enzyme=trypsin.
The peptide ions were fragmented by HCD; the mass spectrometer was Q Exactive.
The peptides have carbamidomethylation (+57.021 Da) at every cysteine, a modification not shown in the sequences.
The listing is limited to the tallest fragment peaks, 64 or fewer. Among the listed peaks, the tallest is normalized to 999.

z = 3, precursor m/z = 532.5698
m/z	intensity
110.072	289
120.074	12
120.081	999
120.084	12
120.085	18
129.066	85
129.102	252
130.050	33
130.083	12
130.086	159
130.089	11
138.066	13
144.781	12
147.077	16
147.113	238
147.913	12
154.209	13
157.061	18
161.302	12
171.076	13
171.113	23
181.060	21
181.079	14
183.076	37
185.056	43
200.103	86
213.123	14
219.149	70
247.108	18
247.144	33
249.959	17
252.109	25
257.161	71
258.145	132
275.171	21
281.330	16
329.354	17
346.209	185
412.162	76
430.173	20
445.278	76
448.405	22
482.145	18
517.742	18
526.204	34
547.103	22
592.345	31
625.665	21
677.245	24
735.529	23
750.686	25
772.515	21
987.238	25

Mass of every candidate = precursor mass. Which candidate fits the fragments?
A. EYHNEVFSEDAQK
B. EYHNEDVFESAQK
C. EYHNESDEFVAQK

Select C (EYHNESDEFVAQK).

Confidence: very strong
Marked peaks: {"imm H": 110.072, "imm F": 120.081, "y1-H2O+": 129.102, "y1-NH3+": 130.086, "y1+": 147.113, "internal VA": 171.113, "internal AQ": 200.103, "internal FV-CO": 219.149, "internal FV": 247.144, "internal HN": 252.109, "y2-H2O+": 257.161, "y2-NH3+": 258.145, "y2+": 275.171, "y3+": 346.209, "b3-H2O+": 412.162, "b3+": 430.173, "y4+": 445.278, "y9-H2O++": 517.742, "b4-H2O+": 526.204, "y5+": 592.345}